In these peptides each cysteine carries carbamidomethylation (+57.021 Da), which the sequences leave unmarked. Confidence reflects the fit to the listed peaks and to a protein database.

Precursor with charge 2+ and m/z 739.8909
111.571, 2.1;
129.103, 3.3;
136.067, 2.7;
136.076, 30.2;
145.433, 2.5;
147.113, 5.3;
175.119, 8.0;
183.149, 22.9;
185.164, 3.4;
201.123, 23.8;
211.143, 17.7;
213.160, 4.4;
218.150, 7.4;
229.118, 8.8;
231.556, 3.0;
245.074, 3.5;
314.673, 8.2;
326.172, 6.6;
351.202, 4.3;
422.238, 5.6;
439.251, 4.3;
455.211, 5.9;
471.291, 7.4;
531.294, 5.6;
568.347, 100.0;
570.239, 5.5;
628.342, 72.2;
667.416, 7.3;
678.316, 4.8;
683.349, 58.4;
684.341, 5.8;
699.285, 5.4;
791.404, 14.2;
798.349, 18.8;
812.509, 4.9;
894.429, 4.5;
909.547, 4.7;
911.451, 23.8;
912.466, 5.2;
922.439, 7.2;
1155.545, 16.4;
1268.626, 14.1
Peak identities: y1 (147.113), y2 (218.150), y5 (471.291), y6 (568.347), y7 (667.416), y11 (1155.545), y12 (1268.626), y13 2+ (683.349), b2 (211.143), b4 (439.251), b8 (911.451), y1-H2O (129.103), y2-NH3 (201.123), a2 (183.149), internal-LD (229.118), internal-PLD (326.172), internal-VPPG (351.202), internal-PPGVA (422.238), internal-PLDE (455.211), internal-PLDED (570.239), internal-PLDEDE (699.285)
First choice: IPLDEDEVPPGVAK
Conf.: 0.99
Also possible: none close
Theoretical neutral mass: 1477.7664 Da | Precursor mass error: +0.6 ppm | Intensity explained: 62% | Source protein: DNA excision repair protein ERCC-1 (ERCC1, P07992) | Observed mass: 1477.767 Da

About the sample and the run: Biological source: Homo sapiens. Fragmentation method: HCD.